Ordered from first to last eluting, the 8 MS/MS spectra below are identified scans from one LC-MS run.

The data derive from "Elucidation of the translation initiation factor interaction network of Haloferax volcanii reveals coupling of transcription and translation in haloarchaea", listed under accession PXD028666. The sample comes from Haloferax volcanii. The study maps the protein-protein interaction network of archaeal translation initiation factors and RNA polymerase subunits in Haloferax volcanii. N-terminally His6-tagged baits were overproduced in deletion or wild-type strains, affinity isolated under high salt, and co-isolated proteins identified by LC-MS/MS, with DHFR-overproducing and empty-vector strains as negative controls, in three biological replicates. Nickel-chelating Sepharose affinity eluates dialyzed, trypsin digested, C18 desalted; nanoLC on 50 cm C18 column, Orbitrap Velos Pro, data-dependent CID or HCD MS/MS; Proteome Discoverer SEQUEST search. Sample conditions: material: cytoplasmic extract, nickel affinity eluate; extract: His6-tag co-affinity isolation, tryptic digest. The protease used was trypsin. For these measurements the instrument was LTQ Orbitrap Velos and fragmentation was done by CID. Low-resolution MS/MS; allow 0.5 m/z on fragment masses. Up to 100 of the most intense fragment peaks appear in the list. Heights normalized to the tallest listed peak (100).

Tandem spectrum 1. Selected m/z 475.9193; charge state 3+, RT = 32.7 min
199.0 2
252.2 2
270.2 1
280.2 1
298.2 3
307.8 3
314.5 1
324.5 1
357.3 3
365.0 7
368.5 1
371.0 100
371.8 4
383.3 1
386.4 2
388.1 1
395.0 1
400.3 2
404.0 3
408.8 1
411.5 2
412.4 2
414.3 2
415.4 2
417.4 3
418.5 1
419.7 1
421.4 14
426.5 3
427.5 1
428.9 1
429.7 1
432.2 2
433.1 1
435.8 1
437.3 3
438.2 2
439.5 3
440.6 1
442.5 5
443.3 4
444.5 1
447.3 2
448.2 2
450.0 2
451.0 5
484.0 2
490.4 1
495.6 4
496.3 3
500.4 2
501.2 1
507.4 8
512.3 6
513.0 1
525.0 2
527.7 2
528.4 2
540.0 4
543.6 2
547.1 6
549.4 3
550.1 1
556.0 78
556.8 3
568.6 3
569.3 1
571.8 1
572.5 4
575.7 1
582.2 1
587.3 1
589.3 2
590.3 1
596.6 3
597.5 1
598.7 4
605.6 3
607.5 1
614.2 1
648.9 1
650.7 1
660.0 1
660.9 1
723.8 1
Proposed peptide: ESVPTAGAVPEGRR, almost certain
Modified residues: none
Theoretical neutral mass: 1424.7372 Da
Backbone bonds with an ion: 4 of 13
From protein: GTP-binding protein (JK351_06720, A0A8T5CPA8)
Location: 428-441
Observed mass: 1424.736 Da
Order not fixed by the main ion series: E1-S2, T5-A6, G7-R14
Peak identities: {"y8^2": 421.4, "y10^2": 507.4, "y11^2": 556.0, "y11^3": 371.0, "y12^2": 605.6, "b3-H2O": 298.2}

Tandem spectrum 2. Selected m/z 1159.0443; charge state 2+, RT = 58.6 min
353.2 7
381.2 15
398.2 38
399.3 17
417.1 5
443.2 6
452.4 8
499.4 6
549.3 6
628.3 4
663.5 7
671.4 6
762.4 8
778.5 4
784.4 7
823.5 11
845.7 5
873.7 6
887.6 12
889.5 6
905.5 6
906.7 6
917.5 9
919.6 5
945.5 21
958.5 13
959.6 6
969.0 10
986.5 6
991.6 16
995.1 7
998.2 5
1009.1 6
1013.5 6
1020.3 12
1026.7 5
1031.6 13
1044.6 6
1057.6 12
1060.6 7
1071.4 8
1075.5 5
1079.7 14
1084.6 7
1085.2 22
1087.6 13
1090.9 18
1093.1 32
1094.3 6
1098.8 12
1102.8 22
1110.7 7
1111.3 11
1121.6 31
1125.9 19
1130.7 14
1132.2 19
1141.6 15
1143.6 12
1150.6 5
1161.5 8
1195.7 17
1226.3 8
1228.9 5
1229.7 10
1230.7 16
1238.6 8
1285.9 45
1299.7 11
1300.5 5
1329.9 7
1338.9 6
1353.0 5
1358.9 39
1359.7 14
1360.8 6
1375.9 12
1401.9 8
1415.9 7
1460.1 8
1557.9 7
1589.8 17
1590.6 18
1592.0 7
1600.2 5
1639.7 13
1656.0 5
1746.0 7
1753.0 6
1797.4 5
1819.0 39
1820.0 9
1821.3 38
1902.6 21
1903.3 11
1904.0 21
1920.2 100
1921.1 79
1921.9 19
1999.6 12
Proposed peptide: SSETGEAVRLGAAETETETPPAN, almost certain
Modified residues: none
Theoretical neutral mass: 2316.0717 Da
Backbone bonds with an ion: 9 of 22
From protein: Gfo/Idh/MocA family oxidoreductase (JK351_04605, A0A8T5C8S1)
Location: 344-366
Observed mass: 2316.074 Da
Order not fixed by the main ion series: S1-A7, V8-R9, L10-G11, T15-T17, P20-A22
Peak identities: {"y4": 398.2, "y5": 499.4, "y6": 628.3, "y12": 1230.7, "y16": 1656.0, "b9": 917.5, "b11": 1087.6, "b13": 1229.7, "b14": 1358.9, "b18": 1819.0, "b19": 1920.2, "b22^2": 1093.1, "b10-NH3": 1013.5, "a9": 889.5, "a12": 1130.7, "b12-NH3 or y11-H2O": 1141.6, "b18 13C": 1820.0, "b19 13C": 1921.1}

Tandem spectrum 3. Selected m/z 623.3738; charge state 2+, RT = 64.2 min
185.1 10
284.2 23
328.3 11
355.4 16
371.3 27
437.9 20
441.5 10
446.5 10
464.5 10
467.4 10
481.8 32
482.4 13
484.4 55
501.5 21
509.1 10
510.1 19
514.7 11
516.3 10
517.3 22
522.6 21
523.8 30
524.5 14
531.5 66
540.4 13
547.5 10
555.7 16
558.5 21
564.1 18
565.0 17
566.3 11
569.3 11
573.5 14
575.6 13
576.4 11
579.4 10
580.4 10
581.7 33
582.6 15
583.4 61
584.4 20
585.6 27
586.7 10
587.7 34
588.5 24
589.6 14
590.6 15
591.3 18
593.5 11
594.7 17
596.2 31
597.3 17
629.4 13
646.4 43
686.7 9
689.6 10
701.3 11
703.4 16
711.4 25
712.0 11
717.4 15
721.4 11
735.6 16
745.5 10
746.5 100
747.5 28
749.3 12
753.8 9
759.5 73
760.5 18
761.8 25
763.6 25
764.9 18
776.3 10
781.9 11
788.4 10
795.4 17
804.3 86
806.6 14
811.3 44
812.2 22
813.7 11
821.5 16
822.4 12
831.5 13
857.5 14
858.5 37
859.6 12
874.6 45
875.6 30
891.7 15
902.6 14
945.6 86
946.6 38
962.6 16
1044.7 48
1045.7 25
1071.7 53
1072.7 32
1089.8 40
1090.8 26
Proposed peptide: AIVAQYVLGRR, almost certain
Modified residues: none
Theoretical neutral mass: 1244.7353 Da
Backbone bonds with an ion: 8 of 10
From protein: AbrB/MazE/SpoVT family DNA-binding domain-containing protein (FQA18_03420, A0A558GDY4)
Location: 73-83
Observed mass: 1244.733 Da
Order not fixed by the main ion series: A1-I2, G9-R10
Peak identities: {"y4": 501.5, "y6": 763.6, "y7": 891.7, "y7^2": 446.5, "y8": 962.6, "y8^2": 481.8, "y9^2": 531.5, "b2": 185.1, "b3": 284.2, "b4": 355.4, "b6": 646.4, "b7": 745.5, "b8": 858.5, "b10": 1071.7, "b6-NH3": 629.4, "b8 13C": 859.6, "b10 13C": 1072.7}

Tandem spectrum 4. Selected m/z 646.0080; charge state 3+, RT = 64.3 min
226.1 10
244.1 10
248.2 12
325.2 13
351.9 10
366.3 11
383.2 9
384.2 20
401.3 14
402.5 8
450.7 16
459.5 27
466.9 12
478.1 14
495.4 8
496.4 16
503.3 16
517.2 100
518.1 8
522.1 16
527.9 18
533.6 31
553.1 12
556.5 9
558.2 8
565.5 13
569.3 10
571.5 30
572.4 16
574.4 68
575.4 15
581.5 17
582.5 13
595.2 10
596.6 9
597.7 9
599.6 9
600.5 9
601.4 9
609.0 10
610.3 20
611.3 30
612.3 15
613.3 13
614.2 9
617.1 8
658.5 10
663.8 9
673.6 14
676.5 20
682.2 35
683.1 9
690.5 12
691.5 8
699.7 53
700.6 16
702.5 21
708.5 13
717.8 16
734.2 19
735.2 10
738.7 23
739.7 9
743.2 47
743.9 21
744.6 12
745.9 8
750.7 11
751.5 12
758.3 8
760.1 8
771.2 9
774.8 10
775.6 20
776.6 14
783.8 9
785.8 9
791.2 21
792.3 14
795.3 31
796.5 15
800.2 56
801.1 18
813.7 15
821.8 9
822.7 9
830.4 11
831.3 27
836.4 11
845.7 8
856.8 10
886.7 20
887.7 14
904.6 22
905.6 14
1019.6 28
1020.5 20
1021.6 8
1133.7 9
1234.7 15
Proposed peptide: [Gln->pyro-Glu]-QLINSHVEDNTKAAALTK, almost certain
Modified residues: cyclisation to pyroglutamate on the N-terminus
Theoretical neutral mass: 1935.0062 Da
Backbone bonds with an ion: 13 of 17
Observed mass: 1935.002 Da
Order not fixed by the main ion series: Q1-L2, A14-L16, T17-K18
Peak identities: {"y2": 248.2, "y6": 574.4, "y7": 702.5, "y8^2": 402.5, "y9^2": 459.5, "y10^2": 517.2, "y11^2": 581.5, "y13^2": 699.7, "y14^2": 743.2, "y15^2": 800.2, "y15^3": 533.6, "y16^2": 856.8, "b6": 676.5, "b7": 775.6, "b8": 904.6, "b9": 1019.6, "b10": 1133.7, "b11": 1234.7, "b12^2": 682.2, "b13^2": 717.8, "y6-H2O": 556.5, "b6-H2O": 658.5, "y6 13C": 575.4, "b8 13C": 905.6, "b9 13C": 1020.5}

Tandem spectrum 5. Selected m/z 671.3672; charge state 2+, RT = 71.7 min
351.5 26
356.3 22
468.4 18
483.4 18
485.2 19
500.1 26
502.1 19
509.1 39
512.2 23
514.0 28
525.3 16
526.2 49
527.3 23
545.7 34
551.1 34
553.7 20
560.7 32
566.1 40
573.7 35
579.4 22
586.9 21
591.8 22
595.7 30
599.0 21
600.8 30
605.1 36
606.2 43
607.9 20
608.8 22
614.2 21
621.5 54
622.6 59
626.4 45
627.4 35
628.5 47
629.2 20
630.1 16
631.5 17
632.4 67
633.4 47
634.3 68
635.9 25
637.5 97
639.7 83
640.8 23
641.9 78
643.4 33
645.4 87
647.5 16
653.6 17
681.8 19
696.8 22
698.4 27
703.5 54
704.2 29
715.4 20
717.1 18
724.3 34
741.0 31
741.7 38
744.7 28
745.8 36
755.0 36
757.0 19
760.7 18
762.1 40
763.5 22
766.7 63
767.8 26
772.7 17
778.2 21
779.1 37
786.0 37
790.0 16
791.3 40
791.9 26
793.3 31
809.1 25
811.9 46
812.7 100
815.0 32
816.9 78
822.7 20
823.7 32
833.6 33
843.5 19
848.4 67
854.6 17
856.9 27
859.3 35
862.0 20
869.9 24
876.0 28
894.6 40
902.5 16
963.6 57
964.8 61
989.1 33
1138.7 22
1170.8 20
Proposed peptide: AVAHFLAGVVSRD, almost certain
Modified residues: none
Theoretical neutral mass: 1340.7201 Da
Backbone bonds with an ion: 6 of 12
From protein: Formimidoylglutamase (hutG, A0A8T5CGR7)
Location: 304-316
Observed mass: 1340.720 Da
Order not fixed by the main ion series: V2-A3, G8-D13
Peak identities: {"y6": 632.4, "y7": 703.5, "y9": 963.6, "y10^2": 551.1, "y12^2": 635.9, "b5": 526.2, "b5 13C": 527.3}

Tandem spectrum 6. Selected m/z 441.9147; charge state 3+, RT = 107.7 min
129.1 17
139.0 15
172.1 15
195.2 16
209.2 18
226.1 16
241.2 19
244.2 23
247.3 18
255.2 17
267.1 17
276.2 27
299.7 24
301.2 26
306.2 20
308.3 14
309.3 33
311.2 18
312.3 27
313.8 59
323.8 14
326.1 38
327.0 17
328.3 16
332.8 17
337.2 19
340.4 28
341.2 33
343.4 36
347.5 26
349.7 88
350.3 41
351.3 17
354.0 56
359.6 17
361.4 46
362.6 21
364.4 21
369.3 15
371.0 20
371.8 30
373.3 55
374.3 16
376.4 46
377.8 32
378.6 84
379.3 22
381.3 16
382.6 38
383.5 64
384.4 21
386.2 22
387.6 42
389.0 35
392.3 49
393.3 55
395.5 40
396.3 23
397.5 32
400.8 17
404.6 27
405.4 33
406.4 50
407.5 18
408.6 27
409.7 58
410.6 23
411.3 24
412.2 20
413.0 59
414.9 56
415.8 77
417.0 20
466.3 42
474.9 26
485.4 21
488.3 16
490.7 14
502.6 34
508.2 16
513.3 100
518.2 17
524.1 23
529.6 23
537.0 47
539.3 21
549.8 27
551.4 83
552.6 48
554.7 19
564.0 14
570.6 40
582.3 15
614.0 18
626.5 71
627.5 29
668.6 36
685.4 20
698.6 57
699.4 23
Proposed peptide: AKPTDIFGFLSK, highly likely
Modified residues: none
Theoretical neutral mass: 1322.7234 Da
Backbone bonds with an ion: 4 of 11
Observed mass: 1322.722 Da
Order not fixed by the main ion series: A1-D5, F9-K12
Peak identities: {"y5": 551.4, "y6": 698.6, "y6^2": 349.7, "y7^2": 406.4, "b5": 513.3, "b6": 626.5, "b6^2": 313.8, "b7^2": 387.6, "b8^2": 415.8, "b6 13C": 627.5, "y6 13C": 699.4}

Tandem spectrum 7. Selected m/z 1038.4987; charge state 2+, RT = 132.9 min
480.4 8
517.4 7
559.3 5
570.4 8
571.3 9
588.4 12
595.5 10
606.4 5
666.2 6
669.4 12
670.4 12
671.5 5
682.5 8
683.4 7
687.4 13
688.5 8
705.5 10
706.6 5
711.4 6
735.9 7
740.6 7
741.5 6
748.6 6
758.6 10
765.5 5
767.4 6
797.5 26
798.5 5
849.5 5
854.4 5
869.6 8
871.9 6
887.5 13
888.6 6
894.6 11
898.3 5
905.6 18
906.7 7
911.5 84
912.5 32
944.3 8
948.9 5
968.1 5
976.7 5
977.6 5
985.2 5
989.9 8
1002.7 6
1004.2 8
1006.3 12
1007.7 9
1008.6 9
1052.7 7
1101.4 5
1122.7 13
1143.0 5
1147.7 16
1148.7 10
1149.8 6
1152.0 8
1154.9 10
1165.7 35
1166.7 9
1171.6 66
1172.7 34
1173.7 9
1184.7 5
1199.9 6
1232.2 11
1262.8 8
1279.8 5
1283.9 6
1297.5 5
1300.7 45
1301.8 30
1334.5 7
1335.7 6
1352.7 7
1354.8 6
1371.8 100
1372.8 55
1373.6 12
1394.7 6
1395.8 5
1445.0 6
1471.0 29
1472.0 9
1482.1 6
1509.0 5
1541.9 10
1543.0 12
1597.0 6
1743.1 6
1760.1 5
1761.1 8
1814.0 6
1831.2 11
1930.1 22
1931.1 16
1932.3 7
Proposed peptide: STFAQAVAEFLNDSDYAVK, almost certain
Modified residues: none
Theoretical neutral mass: 2074.9848 Da
Backbone bonds with an ion: 13 of 18
From protein: ATPase (cpaF, A0A6C0UNM1)
Location: 274-292
Observed mass: 2074.983 Da
Order not fixed by the main ion series: S1-Q5, Y16-A17
Peak identities: {"y4": 480.4, "y5": 595.5, "y6": 682.5, "y7": 797.5, "y8": 911.5, "y10": 1171.6, "y11": 1300.7, "y12": 1371.8, "y13": 1471.0, "y14": 1541.9, "b6": 606.4, "b7": 705.5, "b9": 905.6, "b10": 1052.7, "b11": 1165.7, "b12": 1279.8, "b13": 1394.7, "b15": 1597.0, "b17": 1831.2, "b18": 1930.1, "y8-NH3": 894.6, "y9-NH3": 1007.7, "y12-NH3": 1354.8, "b5-H2O": 517.4, "b6-H2O": 588.4, "b7-H2O": 687.4, "b8-H2O": 758.6, "b9-H2O": 887.5, "b11-H2O": 1147.7, "b12-NH3": 1262.8, "b17-NH3": 1814.0, "a8": 748.6, "b7 13C": 706.6, "y7 13C": 798.5, "b9 13C": 906.7, "y8 13C": 912.5, "b11 13C": 1166.7, "y10 13C": 1172.7, "y11 13C": 1301.8, "y12 13C": 1372.8, "b13 13C": 1395.8, "y13 13C": 1472.0, "y14 13C": 1543.0, "b18 13C": 1931.1}

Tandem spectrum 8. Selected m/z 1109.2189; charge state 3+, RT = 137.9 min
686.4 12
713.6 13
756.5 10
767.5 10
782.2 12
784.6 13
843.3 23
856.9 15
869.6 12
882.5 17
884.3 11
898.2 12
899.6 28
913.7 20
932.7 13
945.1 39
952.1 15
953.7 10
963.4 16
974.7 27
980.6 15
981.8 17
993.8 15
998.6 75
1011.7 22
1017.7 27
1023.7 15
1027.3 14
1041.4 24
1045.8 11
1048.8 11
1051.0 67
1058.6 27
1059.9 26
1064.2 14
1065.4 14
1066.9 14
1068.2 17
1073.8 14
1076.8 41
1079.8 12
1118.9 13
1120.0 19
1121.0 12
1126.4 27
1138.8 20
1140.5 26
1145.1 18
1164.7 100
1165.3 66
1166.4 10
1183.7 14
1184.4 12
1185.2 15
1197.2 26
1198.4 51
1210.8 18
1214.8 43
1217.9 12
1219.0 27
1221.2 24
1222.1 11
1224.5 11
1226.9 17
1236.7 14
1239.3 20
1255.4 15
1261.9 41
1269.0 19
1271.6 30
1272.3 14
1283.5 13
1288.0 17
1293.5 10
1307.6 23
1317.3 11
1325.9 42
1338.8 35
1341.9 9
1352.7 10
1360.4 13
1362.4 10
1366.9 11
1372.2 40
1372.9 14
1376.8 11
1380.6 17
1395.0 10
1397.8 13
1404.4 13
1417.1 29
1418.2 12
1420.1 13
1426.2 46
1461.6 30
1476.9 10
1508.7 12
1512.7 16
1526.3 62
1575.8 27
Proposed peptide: ALNDAVEADVPATVVDWLEAKADGAQSLAEVSA, highly likely
Modified residues: none
Theoretical neutral mass: 3324.6361 Da
Backbone bonds with an ion: 8 of 32
From protein: RimK family protein (C498_18463, A0A384LCE4)
Location: 259-291
Observed mass: 3324.635 Da
Order not fixed by the main ion series: A1-A8, D9-V10, P11-V14, V15-D23, G24-A25, S27-L28, E30-A33
Peak identities: {"y10": 932.7, "y19^2": 980.6, "y23^2": 1164.7, "y25^2": 1271.6, "b10": 998.6, "b25^2": 1261.9, "b26^2": 1325.9, "b28^2": 1426.2, "b29^2": 1461.6}